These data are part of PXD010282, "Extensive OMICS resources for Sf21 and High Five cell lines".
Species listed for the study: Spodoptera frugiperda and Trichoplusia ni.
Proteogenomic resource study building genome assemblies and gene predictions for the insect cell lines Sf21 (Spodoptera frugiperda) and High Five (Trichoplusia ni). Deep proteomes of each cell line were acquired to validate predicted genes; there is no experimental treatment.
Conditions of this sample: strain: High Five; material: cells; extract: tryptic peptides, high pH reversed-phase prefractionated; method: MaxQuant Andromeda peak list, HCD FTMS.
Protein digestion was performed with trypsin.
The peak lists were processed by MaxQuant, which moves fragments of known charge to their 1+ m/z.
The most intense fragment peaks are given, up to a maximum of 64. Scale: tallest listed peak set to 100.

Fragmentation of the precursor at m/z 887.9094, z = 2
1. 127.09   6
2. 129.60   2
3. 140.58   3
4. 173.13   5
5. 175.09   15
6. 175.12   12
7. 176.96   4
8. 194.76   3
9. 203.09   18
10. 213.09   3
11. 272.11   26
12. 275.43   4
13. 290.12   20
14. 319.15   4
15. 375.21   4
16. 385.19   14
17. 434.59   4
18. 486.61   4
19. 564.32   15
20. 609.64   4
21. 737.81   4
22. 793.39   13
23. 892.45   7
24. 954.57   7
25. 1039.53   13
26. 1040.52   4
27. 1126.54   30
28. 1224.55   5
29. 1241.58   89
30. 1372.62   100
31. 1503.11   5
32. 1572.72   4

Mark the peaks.
y1: 175.12
y4: 564.32
y6: 793.39
y7: 892.45
y8: 1039.53
y9: 1126.54
y10: 1241.58
y11: 1372.62
y13: 1572.72
b2: 203.09
b3: 290.12
y10-17: 1224.55
b3-18: 272.11
b4-18: 385.19
a2: 175.09

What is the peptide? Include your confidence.
AMSIMN(+0.98)SFVNDIFER
ID confidence: 0.99